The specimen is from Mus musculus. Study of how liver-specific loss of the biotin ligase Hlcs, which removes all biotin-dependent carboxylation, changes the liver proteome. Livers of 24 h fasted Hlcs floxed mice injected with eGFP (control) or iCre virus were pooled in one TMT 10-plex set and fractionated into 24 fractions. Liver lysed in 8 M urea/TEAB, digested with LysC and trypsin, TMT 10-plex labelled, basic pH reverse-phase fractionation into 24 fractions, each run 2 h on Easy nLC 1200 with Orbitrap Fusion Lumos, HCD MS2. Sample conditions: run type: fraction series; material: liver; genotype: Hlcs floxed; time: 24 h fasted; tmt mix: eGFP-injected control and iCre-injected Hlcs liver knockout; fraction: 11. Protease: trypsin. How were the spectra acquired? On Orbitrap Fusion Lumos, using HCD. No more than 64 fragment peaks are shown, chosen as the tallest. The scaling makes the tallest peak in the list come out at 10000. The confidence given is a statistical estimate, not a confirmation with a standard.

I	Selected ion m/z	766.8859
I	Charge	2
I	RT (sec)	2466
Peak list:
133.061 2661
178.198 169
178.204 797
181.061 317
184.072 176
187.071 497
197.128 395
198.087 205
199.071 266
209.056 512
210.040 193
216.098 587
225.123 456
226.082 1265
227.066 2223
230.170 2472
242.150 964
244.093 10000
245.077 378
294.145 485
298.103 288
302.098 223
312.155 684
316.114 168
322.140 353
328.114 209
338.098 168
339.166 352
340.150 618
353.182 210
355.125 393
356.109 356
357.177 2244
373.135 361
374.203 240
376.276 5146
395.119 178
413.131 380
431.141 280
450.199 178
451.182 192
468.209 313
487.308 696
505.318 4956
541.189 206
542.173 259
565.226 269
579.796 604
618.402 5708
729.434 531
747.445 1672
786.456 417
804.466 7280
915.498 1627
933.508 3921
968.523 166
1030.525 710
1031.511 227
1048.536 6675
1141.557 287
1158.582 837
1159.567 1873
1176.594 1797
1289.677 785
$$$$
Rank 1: DQLQDEGELEK(tmt)
Probability: 0.99
Error: +0.2 ppm
Bond coverage: 9 of 10
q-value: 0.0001
Source protein: Cytochrome P450 4A10 (Cyp4a10, O88833)
Residues the ladder does not order: D1-Q2
Peaks accounted for: 376.276 (y1), 505.318 (y2), 618.402 (y3), 747.445 (y4), 804.466 (y5), 933.508 (y6), 1048.536 (y7), 1176.594 (y8), 1289.677 (y9), 244.093 (b2), 357.177 (b3), 487.308 (y2-18), 729.434 (y4-18), 786.456 (y5-18), 915.498 (y6-18), 1030.525 (y7-18), 1031.511 (y7-17), 1158.582 (y8-18), 1159.567 (y8-17), 579.796 (y8-18^2), 226.082 (b2-18), 227.066 (b2-17), 339.166 (b3-18), 340.150 (b3-17), 468.209 (b4-17), 216.098 (a2), 187.071 (internal-EG), 242.150 (internal-QL), 245.077 (internal-DE), 298.103 (internal-EGE-18), 302.098 (internal-DEG), 316.114 (internal-EGE), 355.125 (internal-QDE-18), 373.135 (internal-QDE), 431.141 (internal-DEGE), 230.170 (whole tag)